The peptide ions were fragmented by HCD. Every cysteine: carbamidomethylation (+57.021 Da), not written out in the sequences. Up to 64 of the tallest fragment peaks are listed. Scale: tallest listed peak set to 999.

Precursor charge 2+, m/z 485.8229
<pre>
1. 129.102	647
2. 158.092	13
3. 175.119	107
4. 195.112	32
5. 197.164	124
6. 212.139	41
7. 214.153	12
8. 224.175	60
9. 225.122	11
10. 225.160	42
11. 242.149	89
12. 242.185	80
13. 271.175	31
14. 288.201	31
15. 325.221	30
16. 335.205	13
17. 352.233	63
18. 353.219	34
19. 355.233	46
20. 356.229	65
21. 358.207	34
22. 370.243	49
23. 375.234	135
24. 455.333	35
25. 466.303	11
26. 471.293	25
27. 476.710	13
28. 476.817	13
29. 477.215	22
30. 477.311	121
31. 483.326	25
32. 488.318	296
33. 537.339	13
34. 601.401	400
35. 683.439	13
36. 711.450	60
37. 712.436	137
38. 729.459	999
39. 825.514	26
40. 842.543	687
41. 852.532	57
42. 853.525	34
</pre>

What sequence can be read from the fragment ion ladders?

Since the precursor at m/z 485.8229 has charge 2+, its neutral mass is 969.631 Da.

Reading from the C-terminal end, the y series starts at water plus a proton (19.018):
y1 175.119: +156.101 = R
y2 288.201: +113.082 = L/I
y3 375.234: +87.033 = S
y4 488.318: +113.084 = L/I
y5 601.401: +113.083 = L/I
y6 729.459: +128.058 = Q
y7 842.543: +113.084 = L/I
The last y ion falls 128.10 short of MH+, which corresponds to K

The b ladder begins at 1.007 (a proton) and is read from the N-terminus:
b2 242.185: +241.178 = maybe K + L/I; order not shown
b3 370.243: +128.058 = Q
b4 483.326: +113.083 = L/I
b6 683.439: +200.113 = maybe L/I + S, or T + V; order not shown
Between the last b ion and the whole peptide (MH+ - H2O): 269.19 = maybe L/I + R; order not shown

The matched peptide reads KLQILSLR and has a calculated mass of 969.634 Da. The masses do not tell L from I, so that choice is not read from the ladders.

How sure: confident, 99%
Peak identities: 158.09 (y1-NH3), 175.12 (y1), 214.15 (internal LQ-CO), 224.18 (b2-H2O), 225.16 (b2-NH3), 242.15 (internal LQ), 242.19 (b2), 271.18 (y2-NH3), 288.20 (y2), 352.23 (b3-H2O), 353.22 (b3-NH3), 355.23 (internal LQI), 356.23 (y6-H2O++), 358.21 (y3-NH3), 370.24 (b3), 375.23 (y3), 455.33 (a4), 466.30 (b4-NH3), 471.29 (y4-NH3), 476.82 (precursor-H2O++), 477.31 (precursor-NH3++), 483.33 (b4), 488.32 (y4), 601.40 (y5), 683.44 (b6), 711.45 (y6-H2O), 712.44 (y6-NH3), 729.46 (y6), 825.51 (y7-NH3), 842.54 (y7)